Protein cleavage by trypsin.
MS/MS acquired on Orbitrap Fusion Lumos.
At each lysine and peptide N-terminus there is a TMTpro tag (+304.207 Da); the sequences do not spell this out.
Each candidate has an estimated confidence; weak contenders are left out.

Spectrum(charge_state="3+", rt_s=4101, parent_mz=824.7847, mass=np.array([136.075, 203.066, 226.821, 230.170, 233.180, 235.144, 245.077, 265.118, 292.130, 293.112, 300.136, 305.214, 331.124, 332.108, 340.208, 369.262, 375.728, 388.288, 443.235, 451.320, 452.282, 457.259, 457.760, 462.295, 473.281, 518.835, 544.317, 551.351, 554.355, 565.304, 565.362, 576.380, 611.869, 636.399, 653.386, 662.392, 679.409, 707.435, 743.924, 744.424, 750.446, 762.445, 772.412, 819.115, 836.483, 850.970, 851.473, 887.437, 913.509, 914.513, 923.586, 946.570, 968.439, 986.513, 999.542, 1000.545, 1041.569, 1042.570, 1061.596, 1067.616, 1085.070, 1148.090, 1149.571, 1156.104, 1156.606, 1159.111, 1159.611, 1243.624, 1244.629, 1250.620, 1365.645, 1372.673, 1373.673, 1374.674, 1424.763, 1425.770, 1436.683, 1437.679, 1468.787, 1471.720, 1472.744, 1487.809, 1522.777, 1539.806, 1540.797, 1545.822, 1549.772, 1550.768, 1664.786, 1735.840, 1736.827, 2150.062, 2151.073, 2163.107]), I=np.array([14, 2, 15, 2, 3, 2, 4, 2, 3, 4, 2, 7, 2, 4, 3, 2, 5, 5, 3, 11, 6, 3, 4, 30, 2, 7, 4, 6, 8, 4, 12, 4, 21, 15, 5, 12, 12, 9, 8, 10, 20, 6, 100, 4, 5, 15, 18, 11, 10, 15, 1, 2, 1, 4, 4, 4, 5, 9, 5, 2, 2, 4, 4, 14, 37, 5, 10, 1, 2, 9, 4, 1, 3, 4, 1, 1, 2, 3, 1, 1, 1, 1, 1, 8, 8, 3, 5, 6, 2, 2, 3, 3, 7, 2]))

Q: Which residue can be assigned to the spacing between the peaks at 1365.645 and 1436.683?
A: Delta = 71.038; match: alanine (A) (residue mass 71.037).

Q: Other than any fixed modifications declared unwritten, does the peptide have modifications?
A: None to report.

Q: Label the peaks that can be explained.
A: [(473.281, "y4"), (544.317, "y5"), (772.412, "y7"), (887.437, "y8"), (986.513, "y9"), (1149.571, "y10"), (1250.620, "y11"), (1365.645, "y12"), (1436.683, "y13"), (1549.772, "y14"), (1664.786, "y15"), (1735.840, "y16"), (369.262, "b1++"), (923.586, "b3"), (462.295, "b3++"), (518.835, "b4++"), (554.355, "b5++"), (611.869, "b6++"), (662.392, "b7++"), (743.924, "b8++"), (850.970, "b10++"), (1000.545, "b13++"), (653.386, "b7-H2O++"), (819.115, "prec-NH3+++"), (265.118, "int TY"), (300.136, "int PMA"), (136.075, "immonium Y"), (305.214, "cleaved tag"), (744.424, "b8++ isotope"), (851.473, "b10++ isotope"), (1550.768, "y14 isotope")]

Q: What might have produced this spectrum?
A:
1. KADLADTYVDPMAAQVR (99%)
Likely also present: FVQAYQSDEVYEAANK [z=3] - y1 451.320, b2 551.351, y2 565.362, y3 636.399, b3 679.409, y4 707.435, b4 750.446, y5 836.483, b5 913.509, y6 999.542, b6 1041.569, b8 1243.624, b9 1372.673